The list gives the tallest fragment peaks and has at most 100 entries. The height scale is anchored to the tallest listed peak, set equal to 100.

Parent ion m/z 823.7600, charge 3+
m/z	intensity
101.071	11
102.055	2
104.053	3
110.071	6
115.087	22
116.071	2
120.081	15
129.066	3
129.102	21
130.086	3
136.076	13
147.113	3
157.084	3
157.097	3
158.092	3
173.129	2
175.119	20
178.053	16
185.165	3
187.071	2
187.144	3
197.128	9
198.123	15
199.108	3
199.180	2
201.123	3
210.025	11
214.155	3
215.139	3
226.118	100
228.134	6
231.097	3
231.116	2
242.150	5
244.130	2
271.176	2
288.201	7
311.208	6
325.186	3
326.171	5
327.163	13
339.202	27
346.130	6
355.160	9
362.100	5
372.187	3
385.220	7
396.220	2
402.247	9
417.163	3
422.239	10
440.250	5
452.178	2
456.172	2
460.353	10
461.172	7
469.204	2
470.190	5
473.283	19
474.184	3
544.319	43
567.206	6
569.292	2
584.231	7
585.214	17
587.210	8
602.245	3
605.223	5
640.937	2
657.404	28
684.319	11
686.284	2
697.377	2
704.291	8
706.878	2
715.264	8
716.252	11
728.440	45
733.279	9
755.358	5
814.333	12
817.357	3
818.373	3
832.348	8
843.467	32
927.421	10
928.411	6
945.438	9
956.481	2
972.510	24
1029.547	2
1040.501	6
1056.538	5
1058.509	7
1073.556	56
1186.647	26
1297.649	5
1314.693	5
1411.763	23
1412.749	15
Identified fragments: internal PQ = 226.118, y10 = 1073.556, y7 = 728.440, y5 = 544.319, y8 = 843.467, y6 = 657.404, internal LPQ = 339.202, y11 = 1186.647, y9 = 972.510, y13 = 1411.763, internal GV-CO = 129.102, y1 = 175.119, y4 = 473.283, b6-NH3 = 585.214, internal PQ-CO = 198.123, b8-H2O = 814.333, b7-NH3 = 716.252, a1 = 101.071, internal PQITED = 684.319, y8++ = 422.239, b9-H2O = 927.421, y3 = 402.247, b9 = 945.438, b4-NH3 = 355.160, b7 = 733.279, internal IT-H2O = 197.128, b7-H2O = 715.264, b8 = 832.348, y2 = 288.201, internal VDDM = 461.172, b6-H2O = 584.231, y3-NH3 = 385.220, b10 = 1058.509, b9-NH3 = 928.411, b10-H2O = 1040.501, internal NL = 228.134, internal PQIT = 440.250, internal DDM = 362.100, internal QI = 242.150, y10-NH3 = 1056.538, b5-NH3 = 470.190, y12 = 1314.693, b6 = 602.245, b4 = 372.187, y1-NH3 = 158.092, internal GV = 157.097, internal TEDA = 417.163, internal IT-CO = 187.144, Imm-M = 104.053, internal IT = 215.139, internal TE = 231.097, internal QI-CO = 214.155, internal DA = 187.071, b5-H2O = 469.204, internal SGV = 244.130, internal MV = 231.116, internal PQITE = 569.292, y2-NH3 = 271.176, y13-H2O++ = 697.377, Imm-E = 102.055
Candidate sequences:
1. QSGVDDMVLLPQITEDAIAANLR, confident, 99%
Mods: none | Elemental formula: C105H177N29O37S | Error: +0.0 ppm | Matched intensity: 76% | Observed mass: 2468.258 Da

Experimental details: Taxonomy: Homo sapiens. Recorded for this sample: material: peripheral blood mononuclear cells; treatment: untreated control; extract: cytoplasmic proteins; method: LC-MS/MS, Q Exactive. The enzyme used for digestion was trypsin. The fragments were produced by HCD.